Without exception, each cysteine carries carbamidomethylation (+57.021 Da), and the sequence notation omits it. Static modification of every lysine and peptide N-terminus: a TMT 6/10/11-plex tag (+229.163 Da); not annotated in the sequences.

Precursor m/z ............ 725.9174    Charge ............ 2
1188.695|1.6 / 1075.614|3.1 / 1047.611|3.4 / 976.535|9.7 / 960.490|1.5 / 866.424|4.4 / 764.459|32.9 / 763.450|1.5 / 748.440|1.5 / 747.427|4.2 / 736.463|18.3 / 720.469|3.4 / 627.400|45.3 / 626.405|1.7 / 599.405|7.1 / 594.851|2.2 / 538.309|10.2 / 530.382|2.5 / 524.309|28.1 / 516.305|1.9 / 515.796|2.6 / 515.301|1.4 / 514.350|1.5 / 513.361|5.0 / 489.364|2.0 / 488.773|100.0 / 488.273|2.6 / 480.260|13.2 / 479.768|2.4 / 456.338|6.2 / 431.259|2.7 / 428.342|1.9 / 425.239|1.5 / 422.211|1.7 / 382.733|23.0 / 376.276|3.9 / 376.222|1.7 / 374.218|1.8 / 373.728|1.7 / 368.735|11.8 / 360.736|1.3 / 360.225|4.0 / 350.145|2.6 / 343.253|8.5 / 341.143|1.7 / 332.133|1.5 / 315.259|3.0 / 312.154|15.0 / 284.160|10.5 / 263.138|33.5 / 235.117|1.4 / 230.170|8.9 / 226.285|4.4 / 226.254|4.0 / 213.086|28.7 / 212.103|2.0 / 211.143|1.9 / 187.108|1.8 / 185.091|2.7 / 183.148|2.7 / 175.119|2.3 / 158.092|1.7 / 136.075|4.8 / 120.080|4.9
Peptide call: LIGNHPDVLPF 0.99
Molecular formula: C66[13C]4H108N15[15N]O17
Calculated mass: 1449.8183 Da
Error: +1.3 ppm
Share of listed intensity explained: 79%
Bonds covered: 9 of 10
Protein's organism: Homo sapiens
Neutral mass: 1449.820 Da
Termini: one end was not made by the enzyme
Residues whose order the peaks leave open: P10-F11
Matched peaks: [(263.138, "y2"), (376.222, "y3"), (343.253, "b1"), (456.338, "b2"), (513.361, "b3"), (627.400, "b4"), (764.459, "b5"), (382.733, "b5++"), (431.259, "b6++"), (976.535, "b7"), (488.773, "b7++"), (1075.614, "b8"), (538.309, "b8++"), (1188.695, "b9"), (594.851, "b9++"), (747.427, "b5-NH3"), (373.728, "b5-H2O++"), (374.218, "b5-NH3++"), (479.768, "b7-H2O++"), (480.260, "b7-NH3++"), (315.259, "a1"), (428.342, "a2"), (599.405, "a4"), (736.463, "a5"), (1047.611, "a8"), (183.148, "int. LP-CO"), (185.091, "int. PD-CO"), (211.143, "int. LP"), (213.086, "int. PD"), (235.117, "int. HP"), (312.154, "int. PDV"), (350.145, "int. HPD"), (422.211, "int. IGNH"), (425.239, "int. PDVL"), (120.080, "immonium F"), (230.170, "tag ion")]

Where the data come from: The sample material stems from Homo sapiens. Conditions of this sample: strain: SaOS-2; material: osteosarcoma cells; tmt mix: MST4 overexpression and empty vector control, three replicates each. The proteins were cleaved with trypsin. Setup: Orbitrap Fusion, HCD.